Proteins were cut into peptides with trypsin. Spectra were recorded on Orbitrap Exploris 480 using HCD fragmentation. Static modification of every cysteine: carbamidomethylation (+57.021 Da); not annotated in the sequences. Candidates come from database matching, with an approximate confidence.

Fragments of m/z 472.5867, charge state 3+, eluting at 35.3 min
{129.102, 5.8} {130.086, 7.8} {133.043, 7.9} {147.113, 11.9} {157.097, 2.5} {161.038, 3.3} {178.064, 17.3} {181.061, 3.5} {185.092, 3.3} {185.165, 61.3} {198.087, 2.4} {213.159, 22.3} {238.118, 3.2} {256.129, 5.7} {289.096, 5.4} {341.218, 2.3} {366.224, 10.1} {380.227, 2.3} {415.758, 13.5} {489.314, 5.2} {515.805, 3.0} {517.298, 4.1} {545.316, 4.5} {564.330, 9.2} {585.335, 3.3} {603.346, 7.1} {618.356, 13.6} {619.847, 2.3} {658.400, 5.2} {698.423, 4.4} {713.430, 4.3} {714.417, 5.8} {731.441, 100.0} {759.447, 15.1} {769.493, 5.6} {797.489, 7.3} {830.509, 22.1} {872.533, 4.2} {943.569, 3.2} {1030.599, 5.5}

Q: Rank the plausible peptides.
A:
1) CQPSAITLNRQK | high, 99%

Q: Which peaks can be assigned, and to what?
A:
* 147.11 = y1
* 545.32 = y4
* 658.40 = y5
* 759.45 = y6
* 380.23 = y6++
* 872.53 = y7
* 943.57 = y8
* 1030.60 = y9
* 515.81 = y9++
* 564.33 = y10++
* 289.10 = b2
* 129.10 = y1-H2O
* 130.09 = y1-NH3
* 619.85 = y11-NH3++
* 133.04 = a1
* 238.12 = PSA-H2O internal
* 256.13 = PSA internal